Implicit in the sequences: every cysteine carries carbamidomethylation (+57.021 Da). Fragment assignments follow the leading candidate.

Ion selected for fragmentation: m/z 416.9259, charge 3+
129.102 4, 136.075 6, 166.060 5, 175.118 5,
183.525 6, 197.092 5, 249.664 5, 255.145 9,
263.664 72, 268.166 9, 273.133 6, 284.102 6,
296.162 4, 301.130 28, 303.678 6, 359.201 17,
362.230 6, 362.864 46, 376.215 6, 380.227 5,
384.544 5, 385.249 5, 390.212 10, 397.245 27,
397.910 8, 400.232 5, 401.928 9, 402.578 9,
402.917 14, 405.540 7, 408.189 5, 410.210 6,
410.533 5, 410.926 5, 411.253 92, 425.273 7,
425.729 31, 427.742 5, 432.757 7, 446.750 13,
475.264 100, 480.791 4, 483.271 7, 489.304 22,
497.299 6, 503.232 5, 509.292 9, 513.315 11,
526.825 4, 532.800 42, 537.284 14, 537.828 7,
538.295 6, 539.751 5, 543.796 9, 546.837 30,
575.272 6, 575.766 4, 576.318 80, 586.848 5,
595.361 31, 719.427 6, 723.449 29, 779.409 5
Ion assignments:
* 175.12 = y_1+
* 255.15 = y_2-NH3+
* 263.66 = b_5++
* 303.68 = b_6-NH3++
* 362.23 = y_6++
* 400.23 = y_3+
* 410.93 = precursor-H2O+++
* 411.25 = precursor-NH3+++
* 425.27 = b_8++
* 480.79 = b_9-NH3++
* 489.30 = b_9++
* 497.30 = y_9++
* 509.29 = b_5-NH3+
* 513.32 = y_4+
* 537.83 = b_10++
* 546.84 = y_10++
* 719.43 = b_7-NH3+
* 723.45 = y_6+
Top hit: RVGGRPLIQPR - confident
Modifications: none; Chemical formula: C54H97N21O13; Theoretical neutral mass: 1247.7575 Da; Precursor mass error: -1.3 ppm; Explained intensity: 34%

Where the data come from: Sample details: run type: standard. Method used for fragmentation: HCD. Origin: chemical peptide synthesis.